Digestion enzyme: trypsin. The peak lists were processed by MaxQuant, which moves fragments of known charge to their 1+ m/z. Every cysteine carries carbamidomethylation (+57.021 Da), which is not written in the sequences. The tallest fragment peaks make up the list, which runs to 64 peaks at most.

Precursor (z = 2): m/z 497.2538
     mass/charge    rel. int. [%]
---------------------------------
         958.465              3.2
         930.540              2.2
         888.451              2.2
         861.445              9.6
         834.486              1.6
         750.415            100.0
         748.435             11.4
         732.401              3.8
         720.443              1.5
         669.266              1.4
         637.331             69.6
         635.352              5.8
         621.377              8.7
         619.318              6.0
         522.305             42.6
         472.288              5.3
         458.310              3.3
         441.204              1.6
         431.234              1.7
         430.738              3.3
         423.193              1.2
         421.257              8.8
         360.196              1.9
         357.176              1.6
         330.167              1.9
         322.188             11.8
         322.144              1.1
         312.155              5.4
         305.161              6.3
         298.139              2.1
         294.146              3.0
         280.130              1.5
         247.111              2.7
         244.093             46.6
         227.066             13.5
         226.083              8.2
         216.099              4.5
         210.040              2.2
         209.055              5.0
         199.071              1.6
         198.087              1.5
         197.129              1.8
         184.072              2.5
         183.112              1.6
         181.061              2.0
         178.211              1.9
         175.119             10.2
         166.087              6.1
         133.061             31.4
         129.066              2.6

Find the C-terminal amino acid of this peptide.
Arginine (R).

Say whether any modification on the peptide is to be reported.
No modifications to list.

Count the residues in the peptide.
The peptide is 8 residues long.

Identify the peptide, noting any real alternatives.
DQLDTVFR
Confidence: near certain, 99%

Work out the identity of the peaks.
mz,ion
750.415,y6
637.331,y5
244.093,b2
522.305,y4
227.066,b2-17
322.188,y2
175.119,y1
861.445,y7-17
421.257,y3
226.083,b2-18
305.161,y2-17
619.318,y5-18
312.155,internal LDT-18
216.099,a2
732.401,y6-18
430.738,y7-18^2
330.167,internal LDT
357.176,b3

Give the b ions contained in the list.
b2 and b3.

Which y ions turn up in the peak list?
y1, y2, y3, y4, y5 and y6.

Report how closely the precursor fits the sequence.
Calculated m/z 497.2536 implies an error of +0.3 ppm.

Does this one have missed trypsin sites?
No.